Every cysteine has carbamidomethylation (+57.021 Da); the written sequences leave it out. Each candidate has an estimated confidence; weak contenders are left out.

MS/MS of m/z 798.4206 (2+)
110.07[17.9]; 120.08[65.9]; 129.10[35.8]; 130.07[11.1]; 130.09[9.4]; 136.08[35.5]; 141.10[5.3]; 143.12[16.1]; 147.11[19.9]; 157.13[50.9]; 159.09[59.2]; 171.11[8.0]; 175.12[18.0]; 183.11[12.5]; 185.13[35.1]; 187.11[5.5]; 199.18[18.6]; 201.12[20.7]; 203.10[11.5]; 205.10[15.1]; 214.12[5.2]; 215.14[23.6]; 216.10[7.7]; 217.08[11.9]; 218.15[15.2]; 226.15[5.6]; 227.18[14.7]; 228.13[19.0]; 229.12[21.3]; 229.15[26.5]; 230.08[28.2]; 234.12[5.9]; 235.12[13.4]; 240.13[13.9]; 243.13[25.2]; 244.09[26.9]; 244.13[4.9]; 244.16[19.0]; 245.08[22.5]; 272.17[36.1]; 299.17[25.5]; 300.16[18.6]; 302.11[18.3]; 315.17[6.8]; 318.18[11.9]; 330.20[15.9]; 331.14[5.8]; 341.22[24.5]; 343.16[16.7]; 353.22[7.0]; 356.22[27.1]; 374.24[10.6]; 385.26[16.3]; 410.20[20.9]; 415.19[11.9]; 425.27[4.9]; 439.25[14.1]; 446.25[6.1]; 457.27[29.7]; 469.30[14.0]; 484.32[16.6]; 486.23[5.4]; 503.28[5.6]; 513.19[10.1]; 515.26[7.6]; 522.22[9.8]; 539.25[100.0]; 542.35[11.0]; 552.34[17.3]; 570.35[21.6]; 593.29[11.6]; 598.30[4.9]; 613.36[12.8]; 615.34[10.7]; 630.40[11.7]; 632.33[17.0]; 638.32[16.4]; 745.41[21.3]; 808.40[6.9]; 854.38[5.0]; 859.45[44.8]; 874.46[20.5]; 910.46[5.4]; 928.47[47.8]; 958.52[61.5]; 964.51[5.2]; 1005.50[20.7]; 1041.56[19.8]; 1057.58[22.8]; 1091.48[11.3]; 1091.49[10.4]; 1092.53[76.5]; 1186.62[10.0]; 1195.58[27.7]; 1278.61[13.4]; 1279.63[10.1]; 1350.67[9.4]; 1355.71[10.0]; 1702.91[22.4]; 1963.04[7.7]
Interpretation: (pyro)-QALNEVVNLEEGVAK, probability 0.99
Modifications: cyclisation to pyroglutamate on the N-terminus; Backbone bonds with an ion: 11 of 14; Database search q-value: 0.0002; Protein: alkaline phosphatase (NEMVEDRAFT_v1g162264, A7RSL3); Protein positions: 355-369; Taxon: Nematostella vectensis; Order not shown by the fragments: Q1-N4
Fragment assignments: 129.10 [y1-H2O], 130.09 [y1-NH3], 147.11 [y1], 201.12 [y2-NH3], 218.15 [y2], 228.13 [int GVA], 299.17 [int ALN], 343.16 [int NEV], 374.24 [y4], 410.20 [b4], 503.28 [y5], 522.22 [b5-NH3], 539.25 [b5], 632.33 [y6], 638.32 [b6], 745.41 [y7], 859.45 [y8], 958.52 [y9], 964.51 [b9], 1057.58 [y10], 1186.62 [y11], 1279.63 [b12]

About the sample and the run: The sample comes from Nematostella vectensis. Enzyme: trypsin. Note that the instrument was Q Exactive. Note that fragments of known charge are reported as if singly charged.